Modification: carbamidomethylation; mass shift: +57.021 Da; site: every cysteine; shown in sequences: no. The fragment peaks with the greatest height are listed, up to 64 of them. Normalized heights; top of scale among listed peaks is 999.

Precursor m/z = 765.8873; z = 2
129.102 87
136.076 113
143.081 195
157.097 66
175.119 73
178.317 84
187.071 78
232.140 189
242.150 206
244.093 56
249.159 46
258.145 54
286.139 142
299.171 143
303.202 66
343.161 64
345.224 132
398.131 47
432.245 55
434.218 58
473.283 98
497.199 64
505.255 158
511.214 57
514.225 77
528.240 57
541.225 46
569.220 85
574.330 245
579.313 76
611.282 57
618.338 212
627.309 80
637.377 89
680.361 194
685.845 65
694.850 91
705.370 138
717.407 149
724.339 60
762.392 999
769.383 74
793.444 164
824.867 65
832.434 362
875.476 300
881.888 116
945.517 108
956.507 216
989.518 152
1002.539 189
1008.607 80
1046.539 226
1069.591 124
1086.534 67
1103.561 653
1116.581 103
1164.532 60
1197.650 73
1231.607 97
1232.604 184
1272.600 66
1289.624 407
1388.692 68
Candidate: LGEDNGLDVLAQMR [probable]
Molecular formula: C63H107N19O23S | Monoisotopic mass: 1529.7508 Da | Error: +6.0 ppm | Intensity explained: 18%
Assignments:
129.102 87 ?
136.076 113 ?
143.081 195 ?
157.097 66 ?
175.119 73 y(1)
178.317 84 ?
187.071 78 ?
232.140 189 ?
242.150 206 ?
244.093 56 ?
249.159 46 ?
258.145 54 ?
286.139 142 ?
299.171 143 ?
303.202 66 ?
343.161 64 ?
345.224 132 ?
398.131 47 ?
432.245 55 ?
434.218 58 y(3)
473.283 98 ?
497.199 64 ?
505.255 158 y(4)
511.214 57 b(5)-H2O
514.225 77 ?
528.240 57 ?
541.225 46 ?
569.220 85 b(6)-NH3
574.330 245 ?
579.313 76 ?
611.282 57 ?
618.338 212 y(5)
627.309 80 ?
637.377 89 ?
680.361 194 ?
685.845 65 ?
694.850 91 ?
705.370 138 ?
717.407 149 y(6)
724.339 60 ?
762.392 999 ?
769.383 74 ?
793.444 164 ?
824.867 65 ?
832.434 362 y(7)
875.476 300 ?
881.888 116 ?
945.517 108 y(8)
956.507 216 ?
989.518 152 ?
1002.539 189 y(9)
1008.607 80 ?
1046.539 226 ?
1069.591 124 ?
1086.534 67 ?
1103.561 653 ?
1116.581 103 y(10)
1164.532 60 ?
1197.650 73 ?
1231.607 97 y(11)
1232.604 184 ?
1272.600 66 ?
1289.624 407 ?
1388.692 68 ?
Likely interfering peptide: KEFNKDGMDVGPQSDNVQLYITFEGVK (4+, m/z 765.38): 258.145 is b(2), 303.202 is y(3), 432.245 is y(4), 579.313 is y(5), 680.361 is y(6), 793.444 is y(7), 956.507 is y(8), 1069.591 is y(9), 1164.532 is b(10), 1197.650 is y(10)

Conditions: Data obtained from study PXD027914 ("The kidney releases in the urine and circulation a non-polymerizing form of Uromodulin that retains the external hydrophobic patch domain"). The sample: organism: Homo sapiens; method: Orbitrap Fusion Lumos, trypsin digest, EThcD. Proteins were cut into peptides with trypsin. Fragmented using HCD.